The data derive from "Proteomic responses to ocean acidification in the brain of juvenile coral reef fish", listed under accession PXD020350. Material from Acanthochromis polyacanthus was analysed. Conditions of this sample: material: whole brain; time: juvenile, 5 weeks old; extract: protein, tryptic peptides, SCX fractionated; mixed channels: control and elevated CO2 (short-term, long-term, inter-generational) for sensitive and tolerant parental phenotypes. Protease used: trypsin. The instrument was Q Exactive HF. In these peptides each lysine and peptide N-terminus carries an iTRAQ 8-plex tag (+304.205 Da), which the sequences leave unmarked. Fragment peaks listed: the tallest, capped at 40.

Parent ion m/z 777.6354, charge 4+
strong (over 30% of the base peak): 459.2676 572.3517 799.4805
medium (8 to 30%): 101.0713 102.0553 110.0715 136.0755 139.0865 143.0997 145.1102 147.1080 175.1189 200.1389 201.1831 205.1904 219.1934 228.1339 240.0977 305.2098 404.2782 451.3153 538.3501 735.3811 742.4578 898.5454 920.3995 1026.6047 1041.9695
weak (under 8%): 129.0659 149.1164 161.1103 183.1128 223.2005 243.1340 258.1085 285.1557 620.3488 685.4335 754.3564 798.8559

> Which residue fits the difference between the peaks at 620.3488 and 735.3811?
A difference of 115.0323 is observed; it matches aspartate (D), residue mass 115.0269.

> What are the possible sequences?
VTDDARENEM(ox)DENLEQVGGIIGNLR (high)

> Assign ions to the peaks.
- immonium Q, 101.0713
- immonium E, 102.0553
- y1, 175.1189
- NL-CO internal, 200.1389
- NL internal, 228.1339
- EQ-H2O internal, 240.0977
- LE internal, 243.1340
- EQ internal, 258.1085
- QVG internal, 285.1557
- tag ion, 305.2098
- b1, 404.2782
- y4, 459.2676
- y5, 572.3517
- b3, 620.3488
- y6, 685.4335
- b4, 735.3811
- y7, 742.4578
- b11²⁺, 798.8559
- y8, 799.4805
- y9, 898.5454
- b13²⁺, 920.3995
- y10, 1026.6047

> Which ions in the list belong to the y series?
y1, y4, y5, y6, y7, y8, y9 and y10.

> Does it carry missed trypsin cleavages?
After R6; 1 in total.

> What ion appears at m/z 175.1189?
m/z 175.1189 is assigned as y1, that is, the last residue (R), charge 1+.